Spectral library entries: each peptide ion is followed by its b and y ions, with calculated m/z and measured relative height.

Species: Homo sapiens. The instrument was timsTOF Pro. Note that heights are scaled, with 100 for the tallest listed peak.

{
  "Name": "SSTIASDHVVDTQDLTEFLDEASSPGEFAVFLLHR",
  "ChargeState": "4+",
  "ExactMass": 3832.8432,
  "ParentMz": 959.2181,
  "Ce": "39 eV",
  "peaks": [[312.178, 65, "y(2)"], [400.183, 51, "b(8)(2+)"], [425.262, 48, "y(3)"], [538.346, 70, "y(4)"], [643.356, 62, "y(11)(2+)"], [662.299, 94, "b(7)"], [685.414, 46, "y(5)"], [686.872, 54, "y(12)(2+)"], [728.831, 69, "b(14)(2+)"], [730.388, 63, "y(13)(2+)"], [765.907, 43, "y(14)(2+)"], [784.483, 44, "y(6)"], [785.373, 85, "b(15)(2+)"], [835.897, 57, "b(16)(2+)"], [855.520, 29, "y(7)"], [887.942, 67, "y(16)(2+)"], [900.418, 37, "b(17)(2+)"], [944.484, 96, "y(17)(2+)"], [973.953, 36, "b(18)(2+)"], [997.495, 16, "b(10)"], [1002.588, 39, "y(8)"], [1018.018, 100, "y(18)(2+)"], [1030.495, 56, "b(19)(2+)"], [1082.539, 6, "y(19)(2+)"], [1088.008, 50, "b(20)(2+)"], [1112.522, 35, "b(11)"], [1133.063, 44, "y(20)(2+)"], [1188.652, 44, "y(10)"], [1247.118, 40, "y(22)(2+)"], [1285.705, 51, "y(11)"], [1311.148, 29, "y(23)(2+)"], [1341.628, 13, "b(13)"], [1459.769, 19, "y(13)"], [1670.787, 36, "b(16)"]]
}

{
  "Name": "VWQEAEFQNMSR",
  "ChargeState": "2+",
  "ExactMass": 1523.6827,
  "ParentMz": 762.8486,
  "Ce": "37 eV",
  "peaks": [[393.191, 66, "y(3)"], [414.214, 40, "b(3)"], [507.234, 37, "y(4)"], [543.256, 62, "b(4)"], [635.293, 50, "y(5)"], [782.361, 100, "y(6)"], [911.404, 63, "y(7)"], [982.441, 58, "y(8)"], [1111.484, 24, "y(9)"], [1239.542, 54, "y(10)"]]
}

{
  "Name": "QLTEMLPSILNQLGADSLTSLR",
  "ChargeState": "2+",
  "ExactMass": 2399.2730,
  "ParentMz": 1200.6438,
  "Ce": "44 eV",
  "peaks": [[375.235, 100, "y(3)"], [472.240, 76, "b(4)"], [476.283, 80, "y(4)"], [589.367, 61, "y(5)"], [603.281, 35, "b(5)"], [716.365, 75, "b(6)"], [813.417, 74, "b(7)"], [919.484, 63, "y(9)"], [1013.534, 46, "b(9)"], [1274.670, 22, "y(12)"], [1387.754, 33, "y(13)"]]
}

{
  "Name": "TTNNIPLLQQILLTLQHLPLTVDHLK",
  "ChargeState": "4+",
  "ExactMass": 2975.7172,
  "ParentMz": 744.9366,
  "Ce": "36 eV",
  "peaks": [[397.256, 40, "y(3)"], [431.188, 62, "b(4)"], [434.250, 62, "y(11)(3+)"], [461.771, 54, "y(8)(2+)"], [512.283, 21, "y(4)"], [544.273, 100, "b(5)"], [586.843, 34, "y(10)(2+)"], [611.351, 18, "y(5)"], [641.325, 14, "b(6)"], [650.872, 29, "y(11)(2+)"], [707.414, 28, "y(12)(2+)"], [712.399, 76, "y(6)"], [754.409, 24, "b(7)"], [757.938, 50, "y(13)(2+)"], [814.480, 31, "y(14)(2+)"], [825.483, 32, "y(7)"], [867.493, 26, "b(8)"], [871.022, 33, "y(15)(2+)"], [922.536, 65, "y(8)"], [927.564, 47, "y(16)(2+)"], [991.594, 50, "y(17)(2+)"], [995.552, 28, "b(9)"], [1035.620, 29, "y(9)"], [1055.623, 33, "y(18)(2+)"], [1076.628, 38, "b(19)(2+)"], [1112.165, 34, "y(19)(2+)"], [1123.611, 45, "b(10)"], [1172.679, 9, "y(10)"], [1217.233, 40, "y(21)(2+)"], [1236.695, 32, "b(11)"]]
}

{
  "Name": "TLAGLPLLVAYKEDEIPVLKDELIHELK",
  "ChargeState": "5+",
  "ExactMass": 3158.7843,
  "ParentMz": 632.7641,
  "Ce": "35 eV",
  "peaks": [[215.139, 96, "b(2)"], [286.176, 61, "b(3)"], [456.282, 56, "b(5)"], [498.772, 100, "y(8)(2+)"], [526.298, 69, "y(4)"], [553.334, 41, "b(6)"], [639.382, 23, "y(5)"], [666.419, 42, "b(7)"], [717.422, 41, "y(12)(2+)"], [773.964, 37, "y(13)(2+)"], [779.503, 24, "b(8)"], [838.485, 35, "y(14)(2+)"], [881.509, 42, "y(7)"], [960.520, 55, "y(16)(2+)"], [996.536, 22, "y(8)"], [1124.631, 29, "y(9)"], [1191.152, 43, "y(20)(2+)"], [1240.766, 30, "b(12)"], [1433.836, 26, "y(12)"]]
}

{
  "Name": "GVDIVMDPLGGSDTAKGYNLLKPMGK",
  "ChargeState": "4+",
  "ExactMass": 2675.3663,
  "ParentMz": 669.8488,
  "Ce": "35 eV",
  "peaks": [[272.124, 100, "b(3)"], [335.175, 74, "y(3)"], [385.208, 43, "b(4)"], [432.228, 81, "y(4)"], [484.277, 65, "b(5)"], [560.323, 68, "y(5)"], [673.407, 38, "y(6)"], [730.344, 13, "b(7)"], [811.932, 37, "y(15)(2+)"], [827.397, 31, "b(8)"], [840.443, 37, "y(16)(2+)"], [868.954, 36, "y(17)(2+)"], [900.534, 35, "y(8)"], [925.496, 61, "y(18)(2+)"], [974.022, 66, "y(19)(2+)"], [1063.597, 32, "y(9)"], [1120.618, 26, "y(10)"], [1146.590, 42, "y(22)(2+)"], [1248.713, 42, "y(11)"]]
}

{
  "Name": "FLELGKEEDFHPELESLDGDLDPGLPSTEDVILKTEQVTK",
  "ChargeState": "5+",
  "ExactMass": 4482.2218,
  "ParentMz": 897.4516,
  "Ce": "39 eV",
  "peaks": [[705.378, 29, "y(6)"], [752.417, 46, "y(13)(2+)"], [833.473, 41, "y(7)"], [844.459, 100, "y(15)(2+)"], [901.001, 26, "y(16)(2+)"], [907.436, 33, "b(15)(2+)"], [946.557, 44, "y(8)"], [950.952, 42, "b(16)(2+)"], [978.038, 30, "y(18)(2+)"], [1007.494, 31, "b(17)(2+)"], [1035.552, 47, "y(19)(2+)"], [1065.007, 43, "b(18)(2+)"], [1093.518, 28, "b(19)(2+)"], [1151.031, 54, "b(20)(2+)"], [1265.087, 31, "b(22)(2+)"], [1687.911, 11, "y(15)"]]
}

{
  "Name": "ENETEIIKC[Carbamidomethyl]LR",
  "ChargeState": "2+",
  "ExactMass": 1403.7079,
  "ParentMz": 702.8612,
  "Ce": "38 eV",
  "peaks": [[576.329, 96, "y(4)"], [603.226, 72, "b(5)"], [689.413, 95, "y(5)"], [802.497, 63, "y(6)"], [829.394, 100, "b(7)"]]
}